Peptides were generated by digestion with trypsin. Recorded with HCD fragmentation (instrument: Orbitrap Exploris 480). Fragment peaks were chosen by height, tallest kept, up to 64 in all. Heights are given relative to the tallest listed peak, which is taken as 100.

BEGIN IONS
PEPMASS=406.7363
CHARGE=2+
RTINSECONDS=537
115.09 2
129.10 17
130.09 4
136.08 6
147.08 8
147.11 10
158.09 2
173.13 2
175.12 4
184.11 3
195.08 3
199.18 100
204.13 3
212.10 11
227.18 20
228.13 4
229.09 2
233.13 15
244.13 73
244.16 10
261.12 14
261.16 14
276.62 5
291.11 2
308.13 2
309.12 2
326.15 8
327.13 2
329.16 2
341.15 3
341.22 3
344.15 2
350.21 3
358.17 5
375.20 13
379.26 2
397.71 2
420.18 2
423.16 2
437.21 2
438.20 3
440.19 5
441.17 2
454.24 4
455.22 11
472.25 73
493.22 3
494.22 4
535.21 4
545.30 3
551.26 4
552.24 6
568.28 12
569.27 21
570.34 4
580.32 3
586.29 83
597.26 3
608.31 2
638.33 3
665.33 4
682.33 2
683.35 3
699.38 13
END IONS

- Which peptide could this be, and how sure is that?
  LINPNNK [very strong]

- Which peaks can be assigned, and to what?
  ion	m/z
y1	147.11
y2	261.16
y3	375.20
y4	472.25
y5	586.29
y6	699.38
b2	227.18
b3	341.22
y1-H2O	129.10
y1-NH3	130.09
y2-NH3	244.13
y3-NH3	358.17
y4-NH3	455.22
y5-NH3	569.27
a2	199.18
int NP-CO	184.11
int NP	212.10
int IN	228.13
int NN	229.09
int NPN	326.15
int NPNN	440.19

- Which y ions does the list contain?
  y1, y2, y3, y4, y5 and y6.

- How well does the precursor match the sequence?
  By calculation the m/z is 406.7349, which means an error of +3.5 ppm.

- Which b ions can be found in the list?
  b2 and b3.